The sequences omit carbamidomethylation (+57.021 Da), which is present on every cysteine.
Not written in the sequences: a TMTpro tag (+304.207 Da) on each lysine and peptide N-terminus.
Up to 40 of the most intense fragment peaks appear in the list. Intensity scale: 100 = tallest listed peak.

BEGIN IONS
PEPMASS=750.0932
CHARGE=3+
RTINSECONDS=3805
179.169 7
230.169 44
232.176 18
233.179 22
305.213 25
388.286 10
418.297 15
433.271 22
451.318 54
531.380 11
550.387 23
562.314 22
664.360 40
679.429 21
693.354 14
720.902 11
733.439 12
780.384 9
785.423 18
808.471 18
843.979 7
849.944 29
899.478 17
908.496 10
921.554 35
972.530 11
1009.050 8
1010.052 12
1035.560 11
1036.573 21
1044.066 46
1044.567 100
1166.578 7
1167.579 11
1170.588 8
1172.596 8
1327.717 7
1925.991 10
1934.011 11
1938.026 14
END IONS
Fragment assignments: 451.318 = y(1), 550.387 = y(2), 679.429 = y(3), 808.471 = y(4), 921.554 = y(5), 1036.573 = y(6), 843.979 = y(9)^2+, 908.496 = y(10)^2+, 433.271 = b(1), 562.314 = b(2), 693.354 = b(3), 780.384 = b(4), 1327.717 = b(6), 664.360 = b(6)^2+, 720.902 = b(7)^2+, 785.423 = b(8)^2+, 849.944 = b(9)^2+, 899.478 = b(10)^2+, 305.213 = intact tag
Match: QEMSKDLEEVK
Chance of being right: 99%
Modifications: only the fixed ones; Formula: C79[13C]21H169N17[15N]6O31S; Precursor error: -1.1 ppm; Intensity explained: 50%; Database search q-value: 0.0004; Protein match: Apolipoprotein A-I (APOA1, P02647); Taxon: Homo sapiens; Neutral mass: 2247.258 Da

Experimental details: The material is from Homo sapiens. Digestion enzyme: trypsin. Mass spectrometer Orbitrap Exploris 480, fragmentation HCD.